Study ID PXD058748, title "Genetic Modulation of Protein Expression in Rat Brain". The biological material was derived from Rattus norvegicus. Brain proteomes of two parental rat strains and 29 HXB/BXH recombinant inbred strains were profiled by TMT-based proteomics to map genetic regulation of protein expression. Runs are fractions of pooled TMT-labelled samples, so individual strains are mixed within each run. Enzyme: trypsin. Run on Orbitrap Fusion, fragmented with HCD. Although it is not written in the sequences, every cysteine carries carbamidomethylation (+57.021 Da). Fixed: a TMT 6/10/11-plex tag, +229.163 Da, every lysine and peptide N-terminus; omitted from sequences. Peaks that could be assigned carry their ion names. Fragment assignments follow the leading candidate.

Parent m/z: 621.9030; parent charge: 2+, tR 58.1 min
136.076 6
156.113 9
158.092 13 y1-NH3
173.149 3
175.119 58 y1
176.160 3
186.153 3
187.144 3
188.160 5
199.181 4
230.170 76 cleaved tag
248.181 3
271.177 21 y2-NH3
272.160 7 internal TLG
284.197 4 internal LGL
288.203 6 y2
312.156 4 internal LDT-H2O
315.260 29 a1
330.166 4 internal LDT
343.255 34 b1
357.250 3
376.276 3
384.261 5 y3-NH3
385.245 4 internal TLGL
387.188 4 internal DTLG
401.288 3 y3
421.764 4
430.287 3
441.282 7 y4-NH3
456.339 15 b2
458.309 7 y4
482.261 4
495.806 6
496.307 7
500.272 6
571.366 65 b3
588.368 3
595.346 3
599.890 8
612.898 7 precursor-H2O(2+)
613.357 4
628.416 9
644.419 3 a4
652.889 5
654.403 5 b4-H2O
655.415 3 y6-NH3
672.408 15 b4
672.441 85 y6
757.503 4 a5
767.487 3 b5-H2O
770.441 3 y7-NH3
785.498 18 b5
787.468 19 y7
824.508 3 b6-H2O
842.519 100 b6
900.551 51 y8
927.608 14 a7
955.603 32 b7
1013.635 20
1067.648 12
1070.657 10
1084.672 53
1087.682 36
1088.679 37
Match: ILDTLGLLR
Probability: 0.99
Error: +0.3 ppm
Matched intensity: 73%
Backbone bonds with an ion: 8 of 8
Observed mass: 1241.791 Da